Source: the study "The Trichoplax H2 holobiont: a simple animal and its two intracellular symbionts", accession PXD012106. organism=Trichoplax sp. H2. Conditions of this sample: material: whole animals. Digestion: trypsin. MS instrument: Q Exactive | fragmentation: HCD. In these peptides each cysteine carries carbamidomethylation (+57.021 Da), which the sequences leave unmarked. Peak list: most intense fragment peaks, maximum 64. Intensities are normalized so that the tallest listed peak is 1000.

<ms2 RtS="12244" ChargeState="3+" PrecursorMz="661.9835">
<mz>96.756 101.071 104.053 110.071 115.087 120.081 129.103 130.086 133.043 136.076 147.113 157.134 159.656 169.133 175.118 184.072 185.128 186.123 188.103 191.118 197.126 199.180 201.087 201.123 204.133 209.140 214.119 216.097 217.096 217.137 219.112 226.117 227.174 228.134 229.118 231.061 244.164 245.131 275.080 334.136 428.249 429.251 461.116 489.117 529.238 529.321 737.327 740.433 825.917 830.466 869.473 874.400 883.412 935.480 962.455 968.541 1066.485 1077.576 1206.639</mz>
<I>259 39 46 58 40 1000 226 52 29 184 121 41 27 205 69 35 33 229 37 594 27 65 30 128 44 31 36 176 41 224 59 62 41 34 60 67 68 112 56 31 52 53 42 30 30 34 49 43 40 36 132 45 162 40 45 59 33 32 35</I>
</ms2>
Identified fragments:
- 175.118: y1 +R
- 186.123: y3^2 +PV
- 740.433: y7
- 869.473: y8 +E
- 968.541: y9 +V
- 1206.639: y11 +TH
- 825.917: y15^2
- 883.412: y16^2 +D
- 219.112: b2 +AF
- 334.136: b3 +D
- 874.400: y16-H2O^2
- 191.118: a2
- 169.133: int PV-CO
- 197.126: int PV
- 201.123: int VT
- 214.119: int VN
- 229.118: int VE
- 231.061: int DD
- 110.071: immonium H
- 120.081: immonium F
Proposed sequence: AFDDDDVTHVEGVVNPVR
Match confidence: 0.90
Mods: none; Chemical formula: C85H130N24O31; Explained intensity: 54%; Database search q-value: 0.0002; Source protein: Obg-like ATPase 1 (TRIADDRAFT_30808, B3S896); Precursor neutral mass: 1982.929 Da